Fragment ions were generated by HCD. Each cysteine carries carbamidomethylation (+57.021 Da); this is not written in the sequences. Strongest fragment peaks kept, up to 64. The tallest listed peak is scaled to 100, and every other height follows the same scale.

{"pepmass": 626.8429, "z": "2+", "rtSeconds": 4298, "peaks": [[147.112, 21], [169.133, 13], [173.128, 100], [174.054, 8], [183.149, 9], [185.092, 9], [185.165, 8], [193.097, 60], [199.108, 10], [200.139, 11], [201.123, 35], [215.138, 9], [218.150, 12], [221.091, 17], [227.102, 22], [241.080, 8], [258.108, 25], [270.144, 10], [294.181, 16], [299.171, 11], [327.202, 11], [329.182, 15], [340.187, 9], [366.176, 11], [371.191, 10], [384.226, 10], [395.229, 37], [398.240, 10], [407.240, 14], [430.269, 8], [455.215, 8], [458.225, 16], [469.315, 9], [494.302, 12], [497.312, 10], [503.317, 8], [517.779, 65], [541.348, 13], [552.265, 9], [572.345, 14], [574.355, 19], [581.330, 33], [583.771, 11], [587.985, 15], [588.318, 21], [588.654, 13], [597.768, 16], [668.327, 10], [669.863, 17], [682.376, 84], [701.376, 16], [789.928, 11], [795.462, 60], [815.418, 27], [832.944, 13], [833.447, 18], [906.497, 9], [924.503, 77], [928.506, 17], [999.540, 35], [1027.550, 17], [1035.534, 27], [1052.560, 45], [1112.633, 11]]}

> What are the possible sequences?
#1 SLQEITSVTFK: high

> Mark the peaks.
| m/z | ion |
|---|---|
| 147.11 | y1+ |
| 173.13 | a2+ |
| 201.12 | b2+ |
| 215.14 | int(IT) |
| 258.11 | int(QE) |
| 294.18 | y2+ |
| 329.18 | b3+ |
| 371.19 | int(LQE) |
| 395.23 | y3+ |
| 458.23 | b4+ |
| 494.30 | y4+ |
| 517.78 | y9-H2O++ |
| 581.33 | y5+ |
| 682.38 | y6+ |
| 795.46 | y7+ |
| 906.50 | y8-H2O+ |
| 924.50 | y8+ |
| 1035.53 | y9-NH3+ |
| 1052.56 | y9+ |